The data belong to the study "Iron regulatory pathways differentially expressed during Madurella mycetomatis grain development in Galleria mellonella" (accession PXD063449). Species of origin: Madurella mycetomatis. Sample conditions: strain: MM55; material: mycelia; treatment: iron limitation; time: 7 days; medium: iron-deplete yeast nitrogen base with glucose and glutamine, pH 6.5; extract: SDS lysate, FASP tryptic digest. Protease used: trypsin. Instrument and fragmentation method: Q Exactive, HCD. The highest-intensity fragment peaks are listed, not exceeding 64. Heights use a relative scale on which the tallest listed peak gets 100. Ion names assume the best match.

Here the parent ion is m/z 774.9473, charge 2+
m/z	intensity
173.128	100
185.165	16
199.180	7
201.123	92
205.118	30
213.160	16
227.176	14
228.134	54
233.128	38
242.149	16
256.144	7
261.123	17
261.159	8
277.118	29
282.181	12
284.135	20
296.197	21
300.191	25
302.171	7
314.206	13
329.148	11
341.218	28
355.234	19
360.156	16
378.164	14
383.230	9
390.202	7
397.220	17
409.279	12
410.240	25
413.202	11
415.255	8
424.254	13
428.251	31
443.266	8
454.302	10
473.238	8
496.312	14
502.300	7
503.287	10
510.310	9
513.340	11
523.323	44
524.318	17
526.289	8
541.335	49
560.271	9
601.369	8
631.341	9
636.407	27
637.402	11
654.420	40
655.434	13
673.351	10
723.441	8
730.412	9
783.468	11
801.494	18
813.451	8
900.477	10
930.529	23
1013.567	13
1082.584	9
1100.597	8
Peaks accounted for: 205.118: y2 +VS, 201.123: b2 +SI, 300.191: b3 +V, 428.251: b4 +Q, 541.335: b5 +L, 654.420: b6 +L, 801.494: b7 +F, 930.529: b8 +E, 282.181: b3-H2O, 410.240: b4-H2O, 523.323: b5-H2O, 636.407: b6-H2O, 1013.567: b9-H2O, 1100.597: b10-H2O, 173.128: a2, 513.340: a5, 185.165: IV-CO internal, 199.180: LL-CO internal, 213.160: IV internal, 227.176: LL internal, 228.134: VQ internal, 242.149: QL internal, 261.159: LF internal, 277.118: FE internal, 296.197: SLL-H2O internal, 302.171: TSL internal, 314.206: SLL internal, 341.218: IVQ internal, 355.234: QLL internal, 360.156: FET-H2O internal, 378.164: FET internal, 390.202: LFE internal, 415.255: TSLL internal, 454.302: IVQL internal, 502.300: QLLF internal, 503.287: LLFE internal
Call: SIVQLLFETSLLVS 0.99
Mods: none
Elemental formula: C72H121N15O22
Calculated monoisotopic mass: 1547.8811 Da
Precursor mass error: -0.7 ppm
Matched intensity: 72%
Protein match: Heat shock protein 90 (MMYC01_207924, A0A175VT02)
Termini: one end was not made by the enzyme
Residues whose order the peaks leave open: S1-I2, T9-L12, V13-S14